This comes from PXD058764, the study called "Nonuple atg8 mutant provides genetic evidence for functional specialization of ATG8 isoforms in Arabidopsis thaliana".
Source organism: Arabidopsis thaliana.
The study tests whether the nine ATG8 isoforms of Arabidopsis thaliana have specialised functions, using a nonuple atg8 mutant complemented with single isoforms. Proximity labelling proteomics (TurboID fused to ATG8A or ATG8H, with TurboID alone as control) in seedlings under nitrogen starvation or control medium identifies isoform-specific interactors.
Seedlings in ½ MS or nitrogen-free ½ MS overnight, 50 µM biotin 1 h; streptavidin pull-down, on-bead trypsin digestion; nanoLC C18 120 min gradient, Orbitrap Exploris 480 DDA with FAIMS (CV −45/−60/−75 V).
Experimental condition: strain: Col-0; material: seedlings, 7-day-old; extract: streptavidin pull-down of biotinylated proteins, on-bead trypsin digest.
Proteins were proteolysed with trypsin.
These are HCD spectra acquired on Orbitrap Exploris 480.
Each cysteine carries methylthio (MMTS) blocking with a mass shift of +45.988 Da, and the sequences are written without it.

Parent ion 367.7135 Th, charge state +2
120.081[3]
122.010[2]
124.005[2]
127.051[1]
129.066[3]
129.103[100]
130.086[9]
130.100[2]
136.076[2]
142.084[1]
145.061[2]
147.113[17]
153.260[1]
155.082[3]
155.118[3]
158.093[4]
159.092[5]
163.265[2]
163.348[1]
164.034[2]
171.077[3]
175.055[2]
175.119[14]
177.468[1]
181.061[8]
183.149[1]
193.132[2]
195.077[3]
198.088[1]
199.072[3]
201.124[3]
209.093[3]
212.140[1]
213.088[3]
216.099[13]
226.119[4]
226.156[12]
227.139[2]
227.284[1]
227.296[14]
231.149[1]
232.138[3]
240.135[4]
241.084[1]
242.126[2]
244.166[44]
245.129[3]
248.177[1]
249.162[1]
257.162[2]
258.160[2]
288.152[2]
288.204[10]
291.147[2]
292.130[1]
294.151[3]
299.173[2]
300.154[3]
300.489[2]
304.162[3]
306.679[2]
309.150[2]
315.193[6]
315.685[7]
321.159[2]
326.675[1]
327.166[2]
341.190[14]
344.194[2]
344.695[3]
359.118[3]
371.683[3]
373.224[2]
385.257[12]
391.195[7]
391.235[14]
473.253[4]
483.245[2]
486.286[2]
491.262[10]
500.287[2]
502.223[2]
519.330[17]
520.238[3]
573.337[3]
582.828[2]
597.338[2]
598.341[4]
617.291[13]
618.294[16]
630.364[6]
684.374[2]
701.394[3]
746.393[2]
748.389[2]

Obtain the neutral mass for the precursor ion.
First m/z − 1.00728, then × 2: 733.412 Da.

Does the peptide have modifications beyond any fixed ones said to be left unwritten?
No modifications to list.

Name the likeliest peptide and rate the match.
AGSKFPK [95%]

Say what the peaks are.
129.103 → y1-18
244.166 → y2
519.330 → y4
147.113 → y1
391.235 → y3
216.099 → b3
226.156 → y2-18
491.262 → b5
130.086 → y1-17
473.253 → b5-18
129.066 → b2
120.081 → imm. F
344.194 → b4
227.139 → y2-17
373.224 → y3-18
327.166 → b4-17
198.088 → b3-18

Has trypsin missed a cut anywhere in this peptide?
Yes, 1; the enzyme did not cut after K4.

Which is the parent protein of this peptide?
Thionin-like protein 2 (At1g12663, A8MRP4), residues 38 to 44; it is shared, with other genes numbering 1.

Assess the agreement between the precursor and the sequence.
Calculated m/z 367.7134 implies an error of +0.2 ppm.